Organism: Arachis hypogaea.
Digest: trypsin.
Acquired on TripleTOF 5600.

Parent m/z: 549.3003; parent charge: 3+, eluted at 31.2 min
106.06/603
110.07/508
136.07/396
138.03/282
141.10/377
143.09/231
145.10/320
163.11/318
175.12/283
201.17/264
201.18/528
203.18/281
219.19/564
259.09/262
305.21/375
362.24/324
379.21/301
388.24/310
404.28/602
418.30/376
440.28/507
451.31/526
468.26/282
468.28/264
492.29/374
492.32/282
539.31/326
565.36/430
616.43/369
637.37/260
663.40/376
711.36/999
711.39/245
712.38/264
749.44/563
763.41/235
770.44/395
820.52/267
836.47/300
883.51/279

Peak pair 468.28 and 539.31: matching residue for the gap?
The match is alanine (A): gap 71.03, residue mass 71.04.

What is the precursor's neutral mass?
It comes to 1644.879 Da, via (m/z − 1.00728) × 3.

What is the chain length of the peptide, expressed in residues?
Number of residues: 13.

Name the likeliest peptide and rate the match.
[iTRAQ8plex]-YAGDVSSGIIFGR (confidence 99%)

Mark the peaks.
ion	m/z
y1 +R	175.12
y3 +FG	379.21
y4 +I	492.29
y7 +SGI	749.44
y8 +S	836.47
b1 +[iTRAQ8plex]-Y	468.28
b2 +A	539.31
b4 +GD	711.36
a1	440.28
cleaved tag	305.21

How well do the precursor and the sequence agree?
With a calculated m/z of 549.2999, the error comes to +0.8 ppm.